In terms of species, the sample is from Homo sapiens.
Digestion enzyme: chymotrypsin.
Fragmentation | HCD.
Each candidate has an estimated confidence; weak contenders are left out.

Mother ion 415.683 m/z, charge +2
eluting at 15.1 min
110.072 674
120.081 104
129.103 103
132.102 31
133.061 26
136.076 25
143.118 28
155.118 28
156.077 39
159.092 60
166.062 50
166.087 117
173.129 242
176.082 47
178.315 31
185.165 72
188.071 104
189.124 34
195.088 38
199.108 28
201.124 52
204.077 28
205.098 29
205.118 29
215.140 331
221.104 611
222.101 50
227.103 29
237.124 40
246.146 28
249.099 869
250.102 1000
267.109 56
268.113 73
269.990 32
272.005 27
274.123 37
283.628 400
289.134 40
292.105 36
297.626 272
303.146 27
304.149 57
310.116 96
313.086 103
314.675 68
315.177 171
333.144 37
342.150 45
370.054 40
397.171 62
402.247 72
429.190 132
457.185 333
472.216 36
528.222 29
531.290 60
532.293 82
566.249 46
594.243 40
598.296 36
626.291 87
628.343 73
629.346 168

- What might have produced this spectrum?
  - HGDFHAF (fairly confident)

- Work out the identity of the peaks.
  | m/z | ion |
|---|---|
| 110.072 | imm(H) |
| 457.185 | b4 |
| 297.626 | b5++ |
| 429.190 | a4 |
| 166.087 | y1 |
| 120.081 | imm(F) |
| 310.116 | b3 |
| 566.249 | a5 |
| 237.124 | y2 |
| 594.243 | b5 |
| 195.088 | b2 |
| 333.144 | b6++ |
| 292.105 | b3-H2O |

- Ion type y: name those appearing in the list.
  y1 and y2.

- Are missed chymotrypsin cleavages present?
  1 in total, after F4.